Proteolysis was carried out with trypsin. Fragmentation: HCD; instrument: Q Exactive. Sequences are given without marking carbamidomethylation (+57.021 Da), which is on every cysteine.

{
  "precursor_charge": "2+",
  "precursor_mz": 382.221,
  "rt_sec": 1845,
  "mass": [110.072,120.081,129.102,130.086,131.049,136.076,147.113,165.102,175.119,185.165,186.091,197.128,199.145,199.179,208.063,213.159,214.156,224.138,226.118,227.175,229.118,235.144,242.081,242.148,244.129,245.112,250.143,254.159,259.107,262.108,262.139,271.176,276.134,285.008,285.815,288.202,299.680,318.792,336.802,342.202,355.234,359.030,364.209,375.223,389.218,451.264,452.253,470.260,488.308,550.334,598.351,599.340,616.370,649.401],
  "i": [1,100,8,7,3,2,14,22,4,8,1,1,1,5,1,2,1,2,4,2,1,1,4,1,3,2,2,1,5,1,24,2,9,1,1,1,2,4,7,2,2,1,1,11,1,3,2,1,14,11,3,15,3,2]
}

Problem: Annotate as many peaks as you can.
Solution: {"147.113": "y1 +K", "262.139": "y2 +D", "375.223": "y3 +L", "488.308": "y4 +L", "276.134": "b3 +GAF", "389.218": "b4 +L", "129.102": "y1-18", "130.086": "y1-17", "244.129": "y2-18", "245.112": "y2-17", "199.179": "LL-28 internal", "227.175": "LL internal", "229.118": "LD internal", "342.202": "LLD internal", "120.081": "F immonium"}

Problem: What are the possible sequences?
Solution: GAFLLDK (probable, 85%)

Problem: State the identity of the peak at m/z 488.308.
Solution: The ion at m/z 488.308 is y4, corresponding to the last 4 residues (LLDK), charge 1+.

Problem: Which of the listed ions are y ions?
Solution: y1, y2, y3 and y4.

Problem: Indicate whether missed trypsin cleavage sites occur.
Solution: Missed sites: 0.